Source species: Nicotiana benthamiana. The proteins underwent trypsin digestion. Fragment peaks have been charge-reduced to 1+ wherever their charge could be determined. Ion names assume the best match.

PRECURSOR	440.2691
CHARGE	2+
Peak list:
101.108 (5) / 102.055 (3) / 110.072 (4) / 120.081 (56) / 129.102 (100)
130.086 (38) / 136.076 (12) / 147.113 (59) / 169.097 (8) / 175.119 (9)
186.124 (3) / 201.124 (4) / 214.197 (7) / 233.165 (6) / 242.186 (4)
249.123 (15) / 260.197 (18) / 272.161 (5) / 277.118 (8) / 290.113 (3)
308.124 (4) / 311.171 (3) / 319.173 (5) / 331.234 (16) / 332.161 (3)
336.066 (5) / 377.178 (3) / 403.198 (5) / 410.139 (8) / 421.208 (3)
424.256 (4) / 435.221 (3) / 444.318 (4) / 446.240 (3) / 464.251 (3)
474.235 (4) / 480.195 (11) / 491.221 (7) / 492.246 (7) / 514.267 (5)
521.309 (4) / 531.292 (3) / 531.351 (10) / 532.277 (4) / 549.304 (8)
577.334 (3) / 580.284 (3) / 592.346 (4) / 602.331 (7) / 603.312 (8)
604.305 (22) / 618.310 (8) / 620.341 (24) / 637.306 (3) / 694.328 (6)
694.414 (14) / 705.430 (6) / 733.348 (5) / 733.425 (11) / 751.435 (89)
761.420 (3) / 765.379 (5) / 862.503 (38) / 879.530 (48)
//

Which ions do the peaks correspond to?
y1 at 147.113, y2 at 260.197, y3 at 331.234, y4 at 444.318, y5 at 531.351, y6 at 694.414, y7 at 751.435, b2 at 186.124, b5 at 549.304, b6 at 620.341, b7 at 733.425, y1-H2O at 129.102, y1-NH3 at 130.086, y2-H2O at 242.186, b2-NH3 at 169.097, b3-NH3 at 332.161, b5-H2O at 531.292, b5-NH3 at 532.277, b6-H2O at 602.331, b6-NH3 at 603.312, a1 at 101.108, a5 at 521.309, a6 at 592.346, a7 at 705.430, parent at 879.530, int(SI) at 201.124, int(SIA) at 272.161, int(GYS-H2O) at 290.113, int(GYS) at 308.124, int(GYSI) at 421.208, int(YSIA) at 435.221, Y immonium at 136.076

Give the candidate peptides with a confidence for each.
KGYSIALK (prob. 0.99)